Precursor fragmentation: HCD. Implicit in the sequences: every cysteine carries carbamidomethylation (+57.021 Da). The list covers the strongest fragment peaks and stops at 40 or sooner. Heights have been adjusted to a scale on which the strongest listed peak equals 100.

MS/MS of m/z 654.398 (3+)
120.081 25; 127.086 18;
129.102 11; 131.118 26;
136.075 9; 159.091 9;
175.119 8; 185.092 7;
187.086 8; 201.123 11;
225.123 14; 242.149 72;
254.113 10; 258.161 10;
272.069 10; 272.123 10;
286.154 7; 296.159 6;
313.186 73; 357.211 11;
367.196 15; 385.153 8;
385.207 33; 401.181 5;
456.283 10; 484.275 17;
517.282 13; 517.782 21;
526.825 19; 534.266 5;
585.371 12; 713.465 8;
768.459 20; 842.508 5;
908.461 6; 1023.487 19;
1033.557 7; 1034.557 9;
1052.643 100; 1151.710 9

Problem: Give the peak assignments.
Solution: y1 175.12 | y5 585.37 | y6 713.47 | y7 842.51 | y9 1052.64 | y9^2 526.83 | y10 1151.71 | y14^2 768.46 | b2 242.15 | b3 313.19 | b2-17 225.12 | b3-17 296.16 | internal-PS 185.09 | internal-SL 201.12 | internal-PSS-18 254.11 | internal-PSS 272.12 | internal-LPSS 385.21 | internal-PSSLV 484.28

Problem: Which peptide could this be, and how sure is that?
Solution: LQALPSSLVPLEKPVTLR
Probability: 0.99

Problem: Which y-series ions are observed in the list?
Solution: y1, y5, y6, y7, y9, y10 and y14.

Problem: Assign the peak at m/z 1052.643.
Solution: m/z 1052.643 represents y9, namely the last 9 residues (PLEKPVTLR), charge 1+.

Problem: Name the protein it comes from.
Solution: Platelet glycoprotein VI (GP6, Q9HCN6), residues 30 to 47.